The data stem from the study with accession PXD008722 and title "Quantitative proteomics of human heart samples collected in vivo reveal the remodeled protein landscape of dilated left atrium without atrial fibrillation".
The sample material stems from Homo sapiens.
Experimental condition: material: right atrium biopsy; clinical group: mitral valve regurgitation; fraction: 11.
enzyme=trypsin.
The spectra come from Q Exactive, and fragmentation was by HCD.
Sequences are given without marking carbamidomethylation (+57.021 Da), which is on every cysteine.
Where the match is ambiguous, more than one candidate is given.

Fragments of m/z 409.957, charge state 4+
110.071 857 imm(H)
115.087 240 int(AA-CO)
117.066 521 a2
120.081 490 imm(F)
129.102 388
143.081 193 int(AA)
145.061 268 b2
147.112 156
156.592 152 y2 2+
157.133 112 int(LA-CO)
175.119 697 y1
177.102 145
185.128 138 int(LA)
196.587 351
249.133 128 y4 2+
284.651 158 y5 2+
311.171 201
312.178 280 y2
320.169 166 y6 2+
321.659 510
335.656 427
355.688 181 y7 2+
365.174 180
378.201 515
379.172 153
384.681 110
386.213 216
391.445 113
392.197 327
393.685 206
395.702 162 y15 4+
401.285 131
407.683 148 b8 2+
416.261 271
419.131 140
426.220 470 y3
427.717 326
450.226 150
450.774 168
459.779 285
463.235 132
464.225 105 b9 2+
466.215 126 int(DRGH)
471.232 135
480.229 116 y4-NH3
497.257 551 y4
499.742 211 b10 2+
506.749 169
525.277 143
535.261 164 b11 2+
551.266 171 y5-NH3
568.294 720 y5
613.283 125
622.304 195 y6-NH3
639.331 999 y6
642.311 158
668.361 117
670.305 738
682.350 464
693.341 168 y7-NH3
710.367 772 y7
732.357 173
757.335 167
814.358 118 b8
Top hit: GSGFDRGHLAAAANHR
Chance of being right: 99%
Mods: none; Intensity explained: 55%; Backbone bonds with an ion: 10 of 15; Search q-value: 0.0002; Protein: Endonuclease G, mitochondrial (ENDOG, Q14249); Location: 134-149; Neutral mass: 1635.799 Da